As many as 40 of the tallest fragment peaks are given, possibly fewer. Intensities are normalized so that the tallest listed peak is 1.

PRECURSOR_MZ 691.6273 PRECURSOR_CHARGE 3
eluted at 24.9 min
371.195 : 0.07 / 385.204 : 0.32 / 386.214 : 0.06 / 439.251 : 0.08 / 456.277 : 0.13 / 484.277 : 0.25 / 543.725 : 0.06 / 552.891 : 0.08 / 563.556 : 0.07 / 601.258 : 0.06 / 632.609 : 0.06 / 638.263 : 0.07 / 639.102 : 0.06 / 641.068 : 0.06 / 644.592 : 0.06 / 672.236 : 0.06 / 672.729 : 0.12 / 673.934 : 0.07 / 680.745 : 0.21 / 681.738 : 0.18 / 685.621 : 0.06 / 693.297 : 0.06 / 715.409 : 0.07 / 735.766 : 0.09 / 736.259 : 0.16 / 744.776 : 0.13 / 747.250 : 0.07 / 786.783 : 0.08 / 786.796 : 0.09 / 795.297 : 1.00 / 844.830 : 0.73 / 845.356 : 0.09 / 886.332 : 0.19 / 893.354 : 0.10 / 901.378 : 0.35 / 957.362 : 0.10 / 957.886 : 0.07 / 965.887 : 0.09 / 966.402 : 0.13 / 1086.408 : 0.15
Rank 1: AAELVTQNC[Carbamidomethyl]EAY[Phospho]EAHMR
ID confidence: very high
Modifications: carbamidomethylation on C9 and phosphorylation on Y12; Elemental formula: C82H130N25O32PS2; Theoretical neutral mass: 2071.8493 Da; Error: +5.2 ppm; Explained intensity: 67%; Bond coverage: 9 of 16; Taxon: Homo sapiens; Stretches of unproven order: N8-C9, Y12-R17
Fragment annotation: {"b(4)": 385.204, "b(5)": 484.277, "y(10)-NH3++": 672.236, "y(10)++": 680.745, "precursor-H2O+++": 685.621, "y(11)-H2O++": 735.766, "y(11)-NH3++": 736.259, "y(11)++": 744.776, "y(12)-NH3++": 786.783, "y(12)++": 795.297, "y(13)++": 844.830, "y(6)": 886.332, "y(14)++": 901.378, "y(7)": 957.362, "y(15)++": 965.887, "y(8)": 1086.408}

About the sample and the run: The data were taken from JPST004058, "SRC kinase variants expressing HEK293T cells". The sample was prepared from Homo sapiens. The sample: strain: HEK293T; material: cell lysate; extract: TiO2 phosphopeptide enrichment. The digestion used trypsin.